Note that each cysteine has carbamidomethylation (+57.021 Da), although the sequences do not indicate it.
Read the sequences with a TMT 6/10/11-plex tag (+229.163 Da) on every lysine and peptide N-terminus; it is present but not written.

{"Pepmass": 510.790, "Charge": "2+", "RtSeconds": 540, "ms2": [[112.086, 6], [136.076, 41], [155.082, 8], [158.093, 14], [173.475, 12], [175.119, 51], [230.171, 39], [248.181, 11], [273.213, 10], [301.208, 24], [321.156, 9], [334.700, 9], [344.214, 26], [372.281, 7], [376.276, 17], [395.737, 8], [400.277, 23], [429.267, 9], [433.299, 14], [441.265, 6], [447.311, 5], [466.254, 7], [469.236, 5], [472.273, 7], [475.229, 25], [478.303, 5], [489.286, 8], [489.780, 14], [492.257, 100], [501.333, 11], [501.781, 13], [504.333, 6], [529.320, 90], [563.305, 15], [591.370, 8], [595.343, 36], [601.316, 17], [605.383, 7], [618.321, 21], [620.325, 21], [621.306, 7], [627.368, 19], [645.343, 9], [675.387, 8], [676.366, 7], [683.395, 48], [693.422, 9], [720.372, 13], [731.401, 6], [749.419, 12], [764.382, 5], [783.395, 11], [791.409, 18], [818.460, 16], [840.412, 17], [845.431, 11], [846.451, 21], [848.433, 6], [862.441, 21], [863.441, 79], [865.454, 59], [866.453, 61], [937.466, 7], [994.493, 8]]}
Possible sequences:
1. AVEPGYR: fairly high
Calculated monoisotopic mass: 1019.5603 Da | Bonds covered: 5 of 6 | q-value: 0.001 | From protein: COP9 signalosome complex subunit 4 (CHLRE_11g478240v5, A0A2K3D8I1) | Residues: 135-141 | Residues whose order the peaks leave open: P4-G5
Annotated peaks:
175.119: y1
492.257: y4
621.306: y5
720.372: y6
301.208: b1
400.277: b2
529.320: b3
683.395: b5
846.451: b6
158.093: y1-NH3
321.156: y2-NH3
475.229: y4-NH3
273.213: a1
372.281: a2
818.460: a6
501.781: p-H2O(2+)
155.082: int. PG
112.086: imm R-NH3
136.076: imm Y
230.171: cleaved tag

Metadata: Material from Chlamydomonas reinhardtii was analysed. Cells grown in TAP or nitrogen-free TAP under continuous light at 25 °C; extracellular vesicles isolated from culture medium and proteins analysed by LC-MS/MS on an Orbitrap Fusion. Sample conditions: material: extracellular vesicles from culture medium. Protease: trypsin. Which instrument and fragmentation? Orbitrap Fusion and HCD.